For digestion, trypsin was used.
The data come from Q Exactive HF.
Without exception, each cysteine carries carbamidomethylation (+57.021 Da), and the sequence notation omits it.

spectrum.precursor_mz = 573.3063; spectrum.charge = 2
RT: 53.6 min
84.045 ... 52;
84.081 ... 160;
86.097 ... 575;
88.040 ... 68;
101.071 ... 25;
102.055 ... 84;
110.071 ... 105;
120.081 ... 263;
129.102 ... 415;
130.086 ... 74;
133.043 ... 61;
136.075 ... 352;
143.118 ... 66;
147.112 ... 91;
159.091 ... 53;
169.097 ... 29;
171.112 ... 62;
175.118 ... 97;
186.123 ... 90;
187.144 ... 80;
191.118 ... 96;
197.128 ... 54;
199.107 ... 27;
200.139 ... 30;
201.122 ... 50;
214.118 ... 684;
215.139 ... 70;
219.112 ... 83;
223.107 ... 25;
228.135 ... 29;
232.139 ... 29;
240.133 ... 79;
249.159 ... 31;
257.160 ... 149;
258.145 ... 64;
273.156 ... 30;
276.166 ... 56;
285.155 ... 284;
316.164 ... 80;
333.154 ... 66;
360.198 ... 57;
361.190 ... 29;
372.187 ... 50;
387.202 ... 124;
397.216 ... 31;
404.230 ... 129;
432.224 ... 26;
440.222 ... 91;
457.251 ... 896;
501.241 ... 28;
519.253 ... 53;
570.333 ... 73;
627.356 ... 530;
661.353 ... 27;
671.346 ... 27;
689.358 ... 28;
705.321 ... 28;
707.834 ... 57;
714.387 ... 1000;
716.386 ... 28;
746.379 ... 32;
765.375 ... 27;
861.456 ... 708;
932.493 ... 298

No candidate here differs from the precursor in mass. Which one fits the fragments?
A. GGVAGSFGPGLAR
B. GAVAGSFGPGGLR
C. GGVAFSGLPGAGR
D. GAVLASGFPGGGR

The answer is GGVAFSGLPGAGR, option C.

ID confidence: 0.99
Peak assignments: 86.097: imm. L/I, 120.081: imm. F, 143.118: int VA-CO, 171.112: int VA, 175.118: y1, 186.123: a3, 191.118: int AF-CO, 214.118: b3, 219.112: int AF, 228.135: int GVA, 232.139: y2, 240.133: int SGL-H2O, 257.160: a4, 258.145: int SGL, 285.155: b4, 360.198: y4, 404.230: a5, 432.224: b5, 440.222: y5-NH3, 457.251: y5, 501.241: b6-H2O, 519.253: b6, 570.333: y6, 627.356: y7, 671.346: b8-H2O, 689.358: b8, 714.387: y8, 861.456: y9, 932.493: y10